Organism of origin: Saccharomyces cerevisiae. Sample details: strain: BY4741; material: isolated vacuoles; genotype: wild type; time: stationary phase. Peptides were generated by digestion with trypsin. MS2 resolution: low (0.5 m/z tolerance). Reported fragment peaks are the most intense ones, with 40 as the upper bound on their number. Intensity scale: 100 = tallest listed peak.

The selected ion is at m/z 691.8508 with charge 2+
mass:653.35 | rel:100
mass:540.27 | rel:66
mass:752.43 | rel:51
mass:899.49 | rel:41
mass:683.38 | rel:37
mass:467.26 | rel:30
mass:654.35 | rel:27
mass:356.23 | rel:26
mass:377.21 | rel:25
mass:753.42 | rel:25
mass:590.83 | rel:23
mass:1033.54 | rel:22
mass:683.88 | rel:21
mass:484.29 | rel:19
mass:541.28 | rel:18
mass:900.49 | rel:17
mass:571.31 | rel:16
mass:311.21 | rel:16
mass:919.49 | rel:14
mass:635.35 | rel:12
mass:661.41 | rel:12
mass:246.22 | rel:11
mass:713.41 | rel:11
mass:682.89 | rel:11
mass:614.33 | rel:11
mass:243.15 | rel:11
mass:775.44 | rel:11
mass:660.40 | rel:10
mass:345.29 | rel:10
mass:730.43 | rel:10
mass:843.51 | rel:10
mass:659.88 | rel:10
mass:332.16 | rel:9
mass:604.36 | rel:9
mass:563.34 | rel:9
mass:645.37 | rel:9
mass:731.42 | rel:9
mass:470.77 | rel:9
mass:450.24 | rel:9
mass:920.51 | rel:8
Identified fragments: 653.35 (y5), 540.27 (y4), 752.43 (y6), 899.49 (y7), 467.26 (b5-NH3), 654.35 (y5 13C), 356.23 (b4), 377.21 (y3), 753.42 (y6 13C), 484.29 (b5), 541.28 (y4 13C), 900.49 (y7 13C), 571.31 (y9^2), 635.35 (y5-H2O or y11^2), 713.41 (b7-NH3), 682.89 (prec-H2O^2), 614.33 (b6-NH3), 730.43 (b7), 843.51 (b8), 450.24 (y7^2)
Candidate: LGANQFVIYDDK
Assignment confidence: 99%
Formula: C63H95N15O20; Mass error: -0.5 ppm; Intensity explained: 66%; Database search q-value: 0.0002; Taxon: Saccharomyces cerevisiae; Measured neutral mass: 1381.687 Da